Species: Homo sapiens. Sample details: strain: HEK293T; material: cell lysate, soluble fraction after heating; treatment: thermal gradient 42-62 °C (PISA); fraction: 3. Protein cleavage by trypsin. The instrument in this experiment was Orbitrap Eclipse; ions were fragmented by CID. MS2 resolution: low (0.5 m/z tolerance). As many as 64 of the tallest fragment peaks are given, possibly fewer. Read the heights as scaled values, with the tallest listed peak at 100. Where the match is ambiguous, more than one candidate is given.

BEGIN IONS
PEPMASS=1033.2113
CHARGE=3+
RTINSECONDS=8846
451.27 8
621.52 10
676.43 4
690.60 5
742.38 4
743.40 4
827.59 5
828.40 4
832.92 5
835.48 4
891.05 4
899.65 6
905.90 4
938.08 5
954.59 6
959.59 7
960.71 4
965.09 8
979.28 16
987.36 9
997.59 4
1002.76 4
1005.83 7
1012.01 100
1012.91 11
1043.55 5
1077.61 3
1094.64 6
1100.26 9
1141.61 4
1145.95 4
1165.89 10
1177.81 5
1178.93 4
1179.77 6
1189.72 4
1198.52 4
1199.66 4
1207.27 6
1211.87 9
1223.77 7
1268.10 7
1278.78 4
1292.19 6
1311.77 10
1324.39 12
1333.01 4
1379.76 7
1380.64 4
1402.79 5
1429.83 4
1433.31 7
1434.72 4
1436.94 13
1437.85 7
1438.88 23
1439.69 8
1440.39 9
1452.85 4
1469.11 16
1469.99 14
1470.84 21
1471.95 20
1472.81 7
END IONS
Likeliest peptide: [TMTpro]-EIEMASEERPPAQALEIMM[Oxidation]GLK[TMTpro]
Confidence in the match: likely
Other contenders: [TMTpro]-EIEMASEERPPAQALEIM[Oxidation]MGLK[TMTpro] (long shot)
The site of the modification is ambiguous.
Species: Homo sapiens
Matched peaks (top candidate):
mz,ion
451.27,y1
621.52,y3
899.65,y5
1141.61,y7
938.08,y14^2
1002.76,y15^2
1211.87,y19^2
1333.01,y21^2
676.43,b3
1094.64,b7
1223.77,b8
1379.76,b9
979.28,b15^2
1100.26,b17^2
1165.89,b18^2
1324.39,b21^2
1436.94,y10-17
1380.64,b9 iso1
1437.85,y10-17 iso1